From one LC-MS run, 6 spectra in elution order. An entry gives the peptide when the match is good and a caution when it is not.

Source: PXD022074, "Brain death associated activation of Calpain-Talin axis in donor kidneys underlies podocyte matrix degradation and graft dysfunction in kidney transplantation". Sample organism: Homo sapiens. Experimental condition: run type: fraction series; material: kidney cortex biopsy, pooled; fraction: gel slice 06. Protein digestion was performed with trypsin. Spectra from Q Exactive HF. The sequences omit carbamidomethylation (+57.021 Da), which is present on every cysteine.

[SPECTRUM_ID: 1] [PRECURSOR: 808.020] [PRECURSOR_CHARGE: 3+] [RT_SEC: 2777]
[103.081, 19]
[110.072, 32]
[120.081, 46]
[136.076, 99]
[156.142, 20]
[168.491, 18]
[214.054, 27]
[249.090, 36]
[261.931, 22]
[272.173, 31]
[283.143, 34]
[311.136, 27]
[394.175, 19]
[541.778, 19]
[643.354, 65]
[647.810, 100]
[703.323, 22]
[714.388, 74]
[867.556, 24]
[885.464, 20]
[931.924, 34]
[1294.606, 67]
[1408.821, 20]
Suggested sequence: FYTM(+15.99)YFEEPDSSGHAGGPVSAR with an M+1 precursor [strong, 90%]
Calculated mass: 2420.0379 Da
Peak labels:
110.072 → Imm-H
120.081 → Imm-F
136.076 → Imm-Y
249.090 → internal TM(+15.99)
283.143 → a2
311.136 → b2
394.175 → b3-H2O
541.778 → y12^2+
643.354 → y7
647.810 → y14^2+
703.323 → y15-H2O^2+
714.388 → y8
931.924 → y18^2+
1294.606 → y14

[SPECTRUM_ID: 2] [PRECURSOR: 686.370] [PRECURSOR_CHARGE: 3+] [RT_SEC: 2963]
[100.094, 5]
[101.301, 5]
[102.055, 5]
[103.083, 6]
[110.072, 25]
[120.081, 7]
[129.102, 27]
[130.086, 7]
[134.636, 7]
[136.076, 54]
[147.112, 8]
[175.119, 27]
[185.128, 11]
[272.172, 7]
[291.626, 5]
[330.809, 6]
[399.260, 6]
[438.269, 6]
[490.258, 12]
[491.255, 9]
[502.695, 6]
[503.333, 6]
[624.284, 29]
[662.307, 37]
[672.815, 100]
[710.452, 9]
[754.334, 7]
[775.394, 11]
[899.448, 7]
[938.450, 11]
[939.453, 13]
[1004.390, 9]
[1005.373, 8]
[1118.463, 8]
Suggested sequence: ALLTISIPPGPNQGPHQCR with an M+1 precursor [strong, 90%]
Calculated mass: 2055.0684 Da
Peak labels:
110.072 → Imm-H
175.119 → y1
185.128 → b2
399.260 → b4
624.284 → y11^2+
672.815 → y12^2+
754.334 → y6

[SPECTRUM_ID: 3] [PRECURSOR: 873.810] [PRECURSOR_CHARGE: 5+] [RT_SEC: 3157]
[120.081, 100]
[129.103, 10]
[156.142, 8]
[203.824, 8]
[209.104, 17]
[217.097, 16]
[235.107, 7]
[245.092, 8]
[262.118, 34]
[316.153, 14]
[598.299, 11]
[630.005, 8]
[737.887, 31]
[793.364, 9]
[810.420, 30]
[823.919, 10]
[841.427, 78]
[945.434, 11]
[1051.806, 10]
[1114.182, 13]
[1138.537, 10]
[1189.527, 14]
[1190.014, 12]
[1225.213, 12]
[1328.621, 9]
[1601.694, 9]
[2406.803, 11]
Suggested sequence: FNSDLIDFASTSQAFNKVPSPHETKPDEDAEAFENHAEK with an M+2 precursor [weak, 50%]; alternatively FNSDLIDFASTSQAFN(+0.98)KVPSPHETKPDEDAEAFENHAEK with an M+1 precursor [very weak, 5%]
Peak labels for the first candidate:
120.081 → Imm-F
129.103 → y1-H2O
209.104 → internal HA
245.092 → b2-NH3
262.118 → b2
316.153 → internal SDL
598.299 → y5
793.364 → y21^3+
945.434 → y8
1114.182 → y30^3+
1189.527 → y21^2+
1225.213 → y33^3+
1601.694 → y14

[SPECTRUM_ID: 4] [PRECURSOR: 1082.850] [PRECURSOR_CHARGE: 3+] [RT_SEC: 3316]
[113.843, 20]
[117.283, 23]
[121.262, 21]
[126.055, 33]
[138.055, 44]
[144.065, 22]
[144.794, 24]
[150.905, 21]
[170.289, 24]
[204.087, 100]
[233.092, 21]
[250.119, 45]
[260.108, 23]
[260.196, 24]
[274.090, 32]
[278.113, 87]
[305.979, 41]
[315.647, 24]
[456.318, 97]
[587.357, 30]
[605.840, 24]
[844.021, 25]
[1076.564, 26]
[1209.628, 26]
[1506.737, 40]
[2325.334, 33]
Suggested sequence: NYSEGLTM(+15.99)HTHIVSTSNFSETSAFMPVLK with an M+2 precursor [weak, 50%]; alternatively NYSEGLTM(+15.99)HTHIVSTSN(+0.98)FSETSAFMPVLK with an M+1 precursor [very weak, 10%]
Peak labels for the first candidate:
250.119 → a2
260.196 → y2
278.113 → b2
456.318 → y4
587.357 → y5
1209.628 → y11

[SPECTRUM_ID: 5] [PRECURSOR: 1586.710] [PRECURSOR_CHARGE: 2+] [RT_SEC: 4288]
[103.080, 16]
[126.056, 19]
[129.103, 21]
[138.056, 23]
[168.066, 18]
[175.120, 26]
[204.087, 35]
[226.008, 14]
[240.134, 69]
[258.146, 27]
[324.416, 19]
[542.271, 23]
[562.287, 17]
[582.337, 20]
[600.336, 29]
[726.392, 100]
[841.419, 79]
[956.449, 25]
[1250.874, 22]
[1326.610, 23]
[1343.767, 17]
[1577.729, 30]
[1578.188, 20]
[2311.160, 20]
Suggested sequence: GSLVKDSQYEMDSEFEGELADDLAGFYR with an M+1 precursor [strong, 85%]
Calculated mass: 3170.4026 Da
Peak labels:
175.120 → y1
240.134 → b3-H2O
258.146 → b3
542.271 → y4
600.336 → b6
726.392 → y6
841.419 → y7
956.449 → y8

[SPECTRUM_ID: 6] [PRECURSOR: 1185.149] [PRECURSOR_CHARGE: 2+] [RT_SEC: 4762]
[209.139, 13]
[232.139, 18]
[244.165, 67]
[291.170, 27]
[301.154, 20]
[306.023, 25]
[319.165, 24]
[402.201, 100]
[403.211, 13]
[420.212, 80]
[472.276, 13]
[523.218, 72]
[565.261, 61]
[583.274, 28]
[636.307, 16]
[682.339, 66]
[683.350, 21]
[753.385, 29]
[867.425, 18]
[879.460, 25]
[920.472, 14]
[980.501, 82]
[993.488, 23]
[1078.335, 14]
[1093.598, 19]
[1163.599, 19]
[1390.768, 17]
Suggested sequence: (+42.01)-IYTYVANILIAVNPYFDIPK [strong, 90%]
Calculated mass: 2368.2719 Da
Peak labels:
244.165 → y2
291.170 → a2
301.154 → b2-H2O
319.165 → b2
402.201 → b3-H2O
420.212 → b3
472.276 → y4
523.218 → internal PYFD
565.261 → b4-H2O
583.274 → b4
682.339 → b5
753.385 → b6
867.425 → b7
879.460 → y7
980.501 → b8
993.488 → y8
1093.598 → b9
1163.599 → y10